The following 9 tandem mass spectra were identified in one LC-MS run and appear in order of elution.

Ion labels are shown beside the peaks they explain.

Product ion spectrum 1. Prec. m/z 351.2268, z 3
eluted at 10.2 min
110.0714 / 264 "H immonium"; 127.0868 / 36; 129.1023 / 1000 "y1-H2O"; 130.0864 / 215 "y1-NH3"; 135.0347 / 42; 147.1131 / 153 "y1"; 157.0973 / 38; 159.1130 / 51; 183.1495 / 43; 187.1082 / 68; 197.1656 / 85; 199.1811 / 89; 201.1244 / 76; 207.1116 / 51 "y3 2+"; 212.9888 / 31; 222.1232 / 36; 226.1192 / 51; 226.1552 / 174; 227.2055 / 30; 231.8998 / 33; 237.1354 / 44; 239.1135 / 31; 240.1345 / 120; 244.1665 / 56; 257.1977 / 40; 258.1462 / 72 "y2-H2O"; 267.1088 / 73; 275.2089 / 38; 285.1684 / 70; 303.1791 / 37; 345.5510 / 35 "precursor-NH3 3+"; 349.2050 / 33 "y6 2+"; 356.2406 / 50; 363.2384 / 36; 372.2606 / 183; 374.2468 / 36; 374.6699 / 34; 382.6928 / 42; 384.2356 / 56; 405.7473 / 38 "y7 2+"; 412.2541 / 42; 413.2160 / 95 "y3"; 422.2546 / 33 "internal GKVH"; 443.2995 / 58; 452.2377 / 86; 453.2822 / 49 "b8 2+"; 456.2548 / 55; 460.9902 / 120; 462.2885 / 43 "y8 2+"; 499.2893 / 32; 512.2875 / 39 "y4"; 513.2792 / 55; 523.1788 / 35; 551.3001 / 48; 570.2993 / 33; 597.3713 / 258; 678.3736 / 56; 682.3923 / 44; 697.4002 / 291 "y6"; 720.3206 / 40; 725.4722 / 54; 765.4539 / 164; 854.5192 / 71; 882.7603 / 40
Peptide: KIIGKVHEK
Match confidence: firm, 99%
Precursor neutral mass: 1050.659 Da

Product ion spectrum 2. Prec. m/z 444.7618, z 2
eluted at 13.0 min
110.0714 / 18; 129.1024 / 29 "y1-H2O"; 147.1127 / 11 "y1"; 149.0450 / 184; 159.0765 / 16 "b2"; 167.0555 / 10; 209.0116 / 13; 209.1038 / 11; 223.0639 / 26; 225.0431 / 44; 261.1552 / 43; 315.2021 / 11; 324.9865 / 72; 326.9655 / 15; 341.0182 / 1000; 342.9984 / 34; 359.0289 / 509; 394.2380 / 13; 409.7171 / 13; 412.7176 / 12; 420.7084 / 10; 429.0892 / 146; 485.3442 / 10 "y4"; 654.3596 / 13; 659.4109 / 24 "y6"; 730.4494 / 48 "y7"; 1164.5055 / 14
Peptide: SAASSPLKK
Match confidence: good, 85%
Precursor neutral mass: 887.509 Da

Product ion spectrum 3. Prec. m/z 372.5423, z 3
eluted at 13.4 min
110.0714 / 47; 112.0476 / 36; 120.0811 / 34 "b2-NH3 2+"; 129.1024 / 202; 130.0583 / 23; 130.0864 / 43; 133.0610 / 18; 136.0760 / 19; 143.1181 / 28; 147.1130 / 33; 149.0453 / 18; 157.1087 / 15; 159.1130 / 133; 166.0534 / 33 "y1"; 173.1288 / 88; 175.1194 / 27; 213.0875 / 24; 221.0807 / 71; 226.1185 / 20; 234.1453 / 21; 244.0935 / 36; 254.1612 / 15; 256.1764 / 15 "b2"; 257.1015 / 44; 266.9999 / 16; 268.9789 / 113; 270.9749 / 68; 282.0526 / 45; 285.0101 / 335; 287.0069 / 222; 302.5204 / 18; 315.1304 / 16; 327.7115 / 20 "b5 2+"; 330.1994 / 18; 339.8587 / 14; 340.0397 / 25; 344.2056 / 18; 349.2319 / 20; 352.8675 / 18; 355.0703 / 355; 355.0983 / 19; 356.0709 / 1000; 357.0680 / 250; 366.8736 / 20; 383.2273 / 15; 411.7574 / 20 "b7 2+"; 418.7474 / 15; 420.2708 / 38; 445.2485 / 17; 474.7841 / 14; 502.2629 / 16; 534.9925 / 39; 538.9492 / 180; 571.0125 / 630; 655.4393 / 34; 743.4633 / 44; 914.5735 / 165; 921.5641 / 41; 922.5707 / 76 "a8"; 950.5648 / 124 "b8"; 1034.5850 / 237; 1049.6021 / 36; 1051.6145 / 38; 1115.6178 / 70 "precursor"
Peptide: RVNKRAPQM[Oxidation]
Match confidence: good, 90%
Precursor neutral mass: 1114.605 Da

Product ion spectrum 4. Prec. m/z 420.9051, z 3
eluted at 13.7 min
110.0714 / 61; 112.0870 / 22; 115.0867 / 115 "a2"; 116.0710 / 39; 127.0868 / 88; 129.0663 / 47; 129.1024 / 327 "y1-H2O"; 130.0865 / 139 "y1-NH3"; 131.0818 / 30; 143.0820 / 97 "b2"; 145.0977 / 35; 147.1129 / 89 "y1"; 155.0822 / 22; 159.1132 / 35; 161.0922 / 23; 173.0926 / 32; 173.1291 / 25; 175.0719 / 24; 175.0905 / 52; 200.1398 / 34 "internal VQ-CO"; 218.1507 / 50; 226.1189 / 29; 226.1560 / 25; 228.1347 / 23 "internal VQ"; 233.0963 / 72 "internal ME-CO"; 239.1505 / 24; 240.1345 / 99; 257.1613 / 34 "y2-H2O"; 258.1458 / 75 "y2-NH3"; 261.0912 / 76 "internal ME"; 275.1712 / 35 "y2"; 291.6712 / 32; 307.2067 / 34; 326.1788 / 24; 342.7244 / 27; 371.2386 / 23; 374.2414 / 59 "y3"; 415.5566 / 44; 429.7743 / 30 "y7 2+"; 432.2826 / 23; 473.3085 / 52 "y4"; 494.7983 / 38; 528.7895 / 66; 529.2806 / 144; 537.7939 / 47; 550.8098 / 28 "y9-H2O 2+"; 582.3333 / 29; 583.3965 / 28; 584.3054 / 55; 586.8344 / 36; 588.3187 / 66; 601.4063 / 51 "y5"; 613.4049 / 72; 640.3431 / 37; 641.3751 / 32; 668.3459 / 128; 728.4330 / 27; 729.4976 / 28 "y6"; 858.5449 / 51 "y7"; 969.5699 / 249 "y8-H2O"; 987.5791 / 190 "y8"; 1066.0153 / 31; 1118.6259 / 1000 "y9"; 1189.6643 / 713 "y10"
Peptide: AAMEEKKVVQK
Match confidence: firm, 99%
Precursor neutral mass: 1259.693 Da

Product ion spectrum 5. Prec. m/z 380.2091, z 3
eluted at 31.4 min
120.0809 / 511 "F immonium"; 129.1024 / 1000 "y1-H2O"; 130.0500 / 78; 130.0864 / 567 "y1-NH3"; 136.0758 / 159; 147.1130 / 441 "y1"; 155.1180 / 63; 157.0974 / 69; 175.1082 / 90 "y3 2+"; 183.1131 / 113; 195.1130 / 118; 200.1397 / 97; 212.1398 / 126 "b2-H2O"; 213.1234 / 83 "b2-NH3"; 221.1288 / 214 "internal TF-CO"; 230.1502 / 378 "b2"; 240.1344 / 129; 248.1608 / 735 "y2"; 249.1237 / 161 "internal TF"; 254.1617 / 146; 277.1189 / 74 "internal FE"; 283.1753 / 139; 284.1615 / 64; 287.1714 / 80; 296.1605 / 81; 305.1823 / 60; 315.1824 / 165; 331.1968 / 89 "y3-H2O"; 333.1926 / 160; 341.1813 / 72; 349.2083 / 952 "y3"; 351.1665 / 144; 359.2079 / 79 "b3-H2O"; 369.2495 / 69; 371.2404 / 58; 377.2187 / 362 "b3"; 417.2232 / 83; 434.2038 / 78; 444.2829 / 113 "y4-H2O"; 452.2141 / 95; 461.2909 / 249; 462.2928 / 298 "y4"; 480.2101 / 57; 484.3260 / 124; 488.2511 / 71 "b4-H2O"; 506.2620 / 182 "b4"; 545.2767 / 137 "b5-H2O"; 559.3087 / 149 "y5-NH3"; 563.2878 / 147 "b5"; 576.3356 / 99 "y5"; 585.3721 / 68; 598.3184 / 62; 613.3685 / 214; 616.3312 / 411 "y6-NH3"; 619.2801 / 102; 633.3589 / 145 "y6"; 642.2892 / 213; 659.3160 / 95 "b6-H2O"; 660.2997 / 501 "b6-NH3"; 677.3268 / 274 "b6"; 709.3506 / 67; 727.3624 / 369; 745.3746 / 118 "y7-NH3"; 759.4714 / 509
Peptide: KTFEGNLTTK
Match confidence: firm, 99%
Precursor neutral mass: 1137.605 Da

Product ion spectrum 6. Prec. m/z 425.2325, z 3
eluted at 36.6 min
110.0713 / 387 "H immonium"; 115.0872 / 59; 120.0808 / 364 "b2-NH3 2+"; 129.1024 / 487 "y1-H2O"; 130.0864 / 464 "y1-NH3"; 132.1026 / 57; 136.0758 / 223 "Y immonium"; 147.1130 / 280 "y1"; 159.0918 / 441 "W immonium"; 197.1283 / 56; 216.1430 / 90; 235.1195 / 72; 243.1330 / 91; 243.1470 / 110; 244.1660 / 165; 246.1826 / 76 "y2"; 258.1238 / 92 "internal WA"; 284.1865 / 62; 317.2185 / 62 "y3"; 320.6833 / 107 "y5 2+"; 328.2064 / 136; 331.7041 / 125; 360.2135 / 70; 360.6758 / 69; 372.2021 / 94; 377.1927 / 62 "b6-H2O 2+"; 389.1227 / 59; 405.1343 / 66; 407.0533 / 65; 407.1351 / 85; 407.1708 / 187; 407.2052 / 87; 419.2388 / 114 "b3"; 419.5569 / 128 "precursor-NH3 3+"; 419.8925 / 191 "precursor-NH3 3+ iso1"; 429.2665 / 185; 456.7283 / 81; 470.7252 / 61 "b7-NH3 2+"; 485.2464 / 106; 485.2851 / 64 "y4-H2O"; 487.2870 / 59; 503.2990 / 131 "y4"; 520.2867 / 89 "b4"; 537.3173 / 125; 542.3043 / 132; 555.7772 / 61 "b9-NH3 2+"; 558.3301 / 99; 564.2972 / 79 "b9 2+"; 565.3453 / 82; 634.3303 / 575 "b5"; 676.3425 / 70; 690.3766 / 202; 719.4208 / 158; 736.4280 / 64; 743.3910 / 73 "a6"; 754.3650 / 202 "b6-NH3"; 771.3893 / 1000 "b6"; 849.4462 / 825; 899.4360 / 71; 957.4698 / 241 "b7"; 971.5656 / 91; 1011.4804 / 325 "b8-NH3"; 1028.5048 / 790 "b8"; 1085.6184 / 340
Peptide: RVYTNHWAVK
Match confidence: firm, 99%
Precursor neutral mass: 1272.676 Da

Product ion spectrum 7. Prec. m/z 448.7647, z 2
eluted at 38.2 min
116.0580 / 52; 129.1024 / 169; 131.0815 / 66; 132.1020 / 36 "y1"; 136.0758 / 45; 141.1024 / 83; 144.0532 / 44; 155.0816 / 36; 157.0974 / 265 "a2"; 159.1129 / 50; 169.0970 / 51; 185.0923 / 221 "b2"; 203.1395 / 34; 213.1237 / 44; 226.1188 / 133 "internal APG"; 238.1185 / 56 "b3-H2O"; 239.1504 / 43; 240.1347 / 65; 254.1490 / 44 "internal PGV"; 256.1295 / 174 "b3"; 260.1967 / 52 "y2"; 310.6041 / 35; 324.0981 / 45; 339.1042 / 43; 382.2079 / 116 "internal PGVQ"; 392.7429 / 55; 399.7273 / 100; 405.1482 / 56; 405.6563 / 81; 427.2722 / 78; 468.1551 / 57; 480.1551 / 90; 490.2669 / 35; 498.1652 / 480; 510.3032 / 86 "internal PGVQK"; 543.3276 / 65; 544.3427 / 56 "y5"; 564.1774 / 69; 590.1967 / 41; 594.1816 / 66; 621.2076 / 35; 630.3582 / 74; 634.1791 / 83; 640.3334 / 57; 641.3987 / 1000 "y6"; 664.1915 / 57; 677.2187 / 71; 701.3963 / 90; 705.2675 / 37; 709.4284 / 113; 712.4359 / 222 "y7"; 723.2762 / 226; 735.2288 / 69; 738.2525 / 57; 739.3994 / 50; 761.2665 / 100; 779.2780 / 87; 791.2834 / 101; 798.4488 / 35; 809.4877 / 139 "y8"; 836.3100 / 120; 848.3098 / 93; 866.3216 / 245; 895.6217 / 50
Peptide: SPAPGVQKL
Match confidence: firm, 99%
Precursor neutral mass: 895.515 Da

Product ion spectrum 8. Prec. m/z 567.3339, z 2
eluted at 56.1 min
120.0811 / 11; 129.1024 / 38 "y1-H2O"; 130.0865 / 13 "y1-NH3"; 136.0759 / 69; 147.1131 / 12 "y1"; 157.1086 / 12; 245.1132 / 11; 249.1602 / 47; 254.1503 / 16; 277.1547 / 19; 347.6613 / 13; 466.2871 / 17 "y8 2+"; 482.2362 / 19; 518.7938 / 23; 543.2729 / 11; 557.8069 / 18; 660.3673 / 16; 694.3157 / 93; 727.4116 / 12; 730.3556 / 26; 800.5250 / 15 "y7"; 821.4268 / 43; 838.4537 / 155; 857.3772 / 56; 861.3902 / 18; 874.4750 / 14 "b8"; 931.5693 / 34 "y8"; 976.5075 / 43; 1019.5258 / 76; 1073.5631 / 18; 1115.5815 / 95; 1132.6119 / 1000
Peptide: TTMEKLAVLK
Match confidence: good, 90%
Precursor neutral mass: 1132.653 Da

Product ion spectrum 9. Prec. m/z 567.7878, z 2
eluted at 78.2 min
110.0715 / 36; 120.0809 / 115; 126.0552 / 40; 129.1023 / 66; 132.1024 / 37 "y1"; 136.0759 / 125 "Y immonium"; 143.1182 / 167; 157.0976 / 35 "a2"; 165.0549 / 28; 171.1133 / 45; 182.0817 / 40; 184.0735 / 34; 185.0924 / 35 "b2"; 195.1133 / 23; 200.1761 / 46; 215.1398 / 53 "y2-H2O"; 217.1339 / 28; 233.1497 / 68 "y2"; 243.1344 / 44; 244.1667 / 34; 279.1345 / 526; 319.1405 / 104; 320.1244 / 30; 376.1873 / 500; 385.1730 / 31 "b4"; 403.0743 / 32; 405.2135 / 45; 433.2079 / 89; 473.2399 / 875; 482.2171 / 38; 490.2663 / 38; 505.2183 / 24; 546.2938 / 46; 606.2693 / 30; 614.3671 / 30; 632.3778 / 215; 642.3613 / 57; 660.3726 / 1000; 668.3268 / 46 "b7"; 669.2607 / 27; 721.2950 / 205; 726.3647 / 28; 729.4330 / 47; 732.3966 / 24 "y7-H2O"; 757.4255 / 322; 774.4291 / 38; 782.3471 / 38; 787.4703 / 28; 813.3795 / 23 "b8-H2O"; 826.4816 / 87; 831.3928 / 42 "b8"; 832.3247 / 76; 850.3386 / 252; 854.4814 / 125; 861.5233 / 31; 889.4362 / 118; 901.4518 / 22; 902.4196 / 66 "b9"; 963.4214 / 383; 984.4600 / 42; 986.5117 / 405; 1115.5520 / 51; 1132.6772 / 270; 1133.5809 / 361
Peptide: SPAEPSVYATL
Match confidence: good, 90%
Precursor neutral mass: 1133.561 Da
Probably co-isolated: AVIEDTWHY [z=2] - b2 171.1133, y1 182.0817, y2 319.1405, y3 505.2183, y4 606.2693, y5 721.2950, y6 850.3386, y7 963.4214

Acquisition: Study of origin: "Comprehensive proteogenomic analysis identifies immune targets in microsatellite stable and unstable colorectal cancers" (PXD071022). Sample: Homo sapiens. Recorded for this sample: material: primary tumor tissue (colon); clinical group: colorectal adenocarcinoma; extract: HLA class I peptides (W6/32 immunoprecipitation). Prep note: protease digestion skipped. The measurements were made on Orbitrap Ascend.